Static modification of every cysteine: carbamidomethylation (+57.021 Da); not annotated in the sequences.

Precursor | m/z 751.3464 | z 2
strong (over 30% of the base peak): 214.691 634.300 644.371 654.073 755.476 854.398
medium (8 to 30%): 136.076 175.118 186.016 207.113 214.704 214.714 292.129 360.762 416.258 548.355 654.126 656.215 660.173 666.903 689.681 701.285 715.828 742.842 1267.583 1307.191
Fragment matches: {"175.118": "y1", "854.398": "y7", "1267.583": "y11", "634.300": "y11²⁺", "715.828": "y12²⁺", "292.129": "b3", "207.113": "a2", "742.842": "precursor-NH3²⁺", "136.076": "Imm-Y"}
Best hit: AYGENIGYSEKDR
Confidence: 90%
Mods: none | Molecular formula: C64H96N18O24 | Precursor neutral mass: 1500.678 Da | Order not shown by the fragments: E4-I6, G7-D12

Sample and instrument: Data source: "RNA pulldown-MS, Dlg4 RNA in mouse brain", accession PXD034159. Taxonomy: Mus musculus. Experimental condition: material: brain lysate; extract: RNA pulldown eluate (biotin elution). Protease used: trypsin. The mass spectrometer was Q Exactive HF.